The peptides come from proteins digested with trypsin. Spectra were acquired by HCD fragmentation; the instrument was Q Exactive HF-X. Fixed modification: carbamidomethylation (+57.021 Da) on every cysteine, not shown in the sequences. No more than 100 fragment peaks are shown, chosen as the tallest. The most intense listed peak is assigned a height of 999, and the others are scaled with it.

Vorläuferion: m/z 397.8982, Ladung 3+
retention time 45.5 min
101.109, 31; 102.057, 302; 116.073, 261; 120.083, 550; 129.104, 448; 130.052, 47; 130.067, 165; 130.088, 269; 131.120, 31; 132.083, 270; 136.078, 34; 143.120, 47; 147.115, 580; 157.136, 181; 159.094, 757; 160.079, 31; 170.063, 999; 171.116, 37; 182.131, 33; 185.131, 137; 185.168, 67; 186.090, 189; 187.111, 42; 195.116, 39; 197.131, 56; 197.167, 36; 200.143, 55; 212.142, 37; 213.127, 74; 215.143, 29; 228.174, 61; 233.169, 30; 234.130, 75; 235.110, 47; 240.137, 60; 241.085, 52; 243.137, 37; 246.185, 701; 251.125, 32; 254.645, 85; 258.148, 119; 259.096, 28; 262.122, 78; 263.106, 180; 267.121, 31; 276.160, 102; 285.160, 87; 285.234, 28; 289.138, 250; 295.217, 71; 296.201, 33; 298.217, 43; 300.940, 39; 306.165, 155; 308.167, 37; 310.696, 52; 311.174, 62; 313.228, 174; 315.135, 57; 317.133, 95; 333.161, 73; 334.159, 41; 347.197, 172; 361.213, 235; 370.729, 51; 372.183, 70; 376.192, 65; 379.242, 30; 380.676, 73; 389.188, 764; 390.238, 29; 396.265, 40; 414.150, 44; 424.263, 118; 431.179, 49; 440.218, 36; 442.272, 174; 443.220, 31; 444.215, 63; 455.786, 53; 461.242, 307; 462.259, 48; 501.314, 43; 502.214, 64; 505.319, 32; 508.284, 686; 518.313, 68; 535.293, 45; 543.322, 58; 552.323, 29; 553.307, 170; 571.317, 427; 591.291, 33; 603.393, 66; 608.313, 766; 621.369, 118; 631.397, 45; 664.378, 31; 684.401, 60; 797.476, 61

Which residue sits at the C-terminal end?
Lysine, symbol K.

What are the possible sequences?
KAIEEIFDVK
Conf.: confident, 99%
Lower-ranked matches: none

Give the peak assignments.
* 101.109 = a1
* 102.057 = imm(E)
* 120.083 = imm(F)
* 129.104 = y1-H2O
* 130.088 = y1-NH3
* 147.115 = y1
* 182.131 = b2-H2O
* 200.143 = b2
* 213.127 = b4-NH3++
* 228.174 = y2-H2O
* 246.185 = y2
* 254.645 = y4++
* 285.234 = a3
* 295.217 = b3-H2O
* 296.201 = b3-NH3
* 313.228 = b3
* 361.213 = y3
* 372.183 = int IEE
* 376.192 = int IFD
* 424.263 = b4-H2O
* 442.272 = b4
* 443.220 = int AIEE
* 508.284 = y4
* 543.322 = a5
* 553.307 = b5-H2O
* 571.317 = b5
* 621.369 = y5
* 684.401 = b6

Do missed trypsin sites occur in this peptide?
Number missed: 1, directly after K1.

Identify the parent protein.
Large ribosomal subunit protein uL23 (rplW, A0A1D2LV84, Brochothrix thermosphacta), residues 40 to 49.